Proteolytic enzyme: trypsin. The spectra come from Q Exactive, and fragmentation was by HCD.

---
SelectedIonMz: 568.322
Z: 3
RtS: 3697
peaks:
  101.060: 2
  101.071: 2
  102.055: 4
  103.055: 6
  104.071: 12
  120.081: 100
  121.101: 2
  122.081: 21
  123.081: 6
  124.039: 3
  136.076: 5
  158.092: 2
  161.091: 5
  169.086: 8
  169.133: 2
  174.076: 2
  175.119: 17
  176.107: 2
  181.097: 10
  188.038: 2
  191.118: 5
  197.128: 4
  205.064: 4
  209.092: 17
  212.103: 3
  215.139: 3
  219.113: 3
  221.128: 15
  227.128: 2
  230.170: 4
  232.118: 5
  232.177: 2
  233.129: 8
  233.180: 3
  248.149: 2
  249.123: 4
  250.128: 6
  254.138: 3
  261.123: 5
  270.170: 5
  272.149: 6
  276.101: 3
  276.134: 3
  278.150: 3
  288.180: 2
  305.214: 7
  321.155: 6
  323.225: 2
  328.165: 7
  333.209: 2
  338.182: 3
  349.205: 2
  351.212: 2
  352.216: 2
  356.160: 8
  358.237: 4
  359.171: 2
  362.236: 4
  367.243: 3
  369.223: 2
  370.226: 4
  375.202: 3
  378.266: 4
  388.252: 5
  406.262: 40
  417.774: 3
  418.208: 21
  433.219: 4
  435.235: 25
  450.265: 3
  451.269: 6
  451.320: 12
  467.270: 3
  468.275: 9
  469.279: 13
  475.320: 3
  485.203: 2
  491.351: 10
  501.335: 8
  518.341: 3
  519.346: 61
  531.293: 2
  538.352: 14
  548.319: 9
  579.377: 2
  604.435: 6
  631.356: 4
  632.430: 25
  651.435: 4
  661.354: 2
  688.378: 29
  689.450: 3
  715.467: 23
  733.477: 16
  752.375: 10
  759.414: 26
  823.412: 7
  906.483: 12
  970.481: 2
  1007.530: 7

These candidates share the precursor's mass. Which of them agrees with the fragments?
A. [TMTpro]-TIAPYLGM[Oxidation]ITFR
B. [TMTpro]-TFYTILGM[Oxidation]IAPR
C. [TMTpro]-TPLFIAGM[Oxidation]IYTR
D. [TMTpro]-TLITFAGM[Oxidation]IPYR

D
Count of matched b and y ions: 3 for A, 2 for B, 2 for C and 11 for D.

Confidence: 0.99
Assigned peaks: imm F = 120.081, imm Y = 136.076, y1-NH3 = 158.092, y1 = 175.119, internal-FA-CO = 191.118, internal-IT-H2O = 197.128, internal-GM[Oxidation] = 205.064, internal-IT = 215.139, internal-FA = 219.113, internal-TF-CO = 221.128, internal-PY-CO = 233.129, internal-TF = 249.123, internal-PY = 261.123, internal-AGM[Oxidation] = 276.101, internal-FAG = 276.134, tag ion = 305.214, y2-NH3 = 321.155, y2 = 338.182, a1 = 378.266, b1 = 406.262, y3-NH3 = 418.208, y3 = 435.235, a2 = 491.351, b2-H2O = 501.335, b2 = 519.346, y4-NH3 = 531.293, y4 = 548.319, a3 = 604.435, y5-CH4SO = 631.356, b3 = 632.430, y6-CH4SO = 688.378, b4-H2O = 715.467, b4 = 733.477, y6 = 752.375, y7-CH4SO = 759.414, y7 = 823.412, y8-CH4SO = 906.483, y8 = 970.481, y9-CH4SO = 1007.530